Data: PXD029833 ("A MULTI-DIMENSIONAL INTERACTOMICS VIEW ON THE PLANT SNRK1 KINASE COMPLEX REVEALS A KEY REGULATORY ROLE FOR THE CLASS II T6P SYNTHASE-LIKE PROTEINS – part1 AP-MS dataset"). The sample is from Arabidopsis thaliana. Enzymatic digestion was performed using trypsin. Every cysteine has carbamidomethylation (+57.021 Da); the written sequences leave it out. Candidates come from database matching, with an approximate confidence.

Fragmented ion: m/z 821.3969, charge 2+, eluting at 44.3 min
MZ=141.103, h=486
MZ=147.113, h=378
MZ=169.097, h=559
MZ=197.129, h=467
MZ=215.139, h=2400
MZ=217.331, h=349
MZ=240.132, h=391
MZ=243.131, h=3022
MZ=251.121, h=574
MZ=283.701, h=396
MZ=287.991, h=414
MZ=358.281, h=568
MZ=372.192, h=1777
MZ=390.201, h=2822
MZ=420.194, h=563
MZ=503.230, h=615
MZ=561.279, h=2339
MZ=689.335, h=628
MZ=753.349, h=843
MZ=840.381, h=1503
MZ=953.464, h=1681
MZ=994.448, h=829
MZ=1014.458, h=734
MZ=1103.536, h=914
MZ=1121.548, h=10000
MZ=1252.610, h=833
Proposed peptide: EIFMPALSSTMTEGK - 99%
Mods: none; Theoretical neutral mass: 1640.7790 Da; Precursor mass error: +0.2 ppm; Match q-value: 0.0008; Measured neutral mass: 1640.779 Da; Residues whose order the peaks leave open: E1-I2, P5-A6, S9-G14
Interpreted peaks:
147.113  y1
753.349  y7
840.381  y8
953.464  y9
1121.548  y11
561.279  y11 2+
1252.610  y12
243.131  b2
390.201  b3
689.335  b6
1103.536  y11-H2O
372.192  b3-H2O
503.230  b4-H2O
215.139  a2
141.103  int PA-CO
169.097  int PA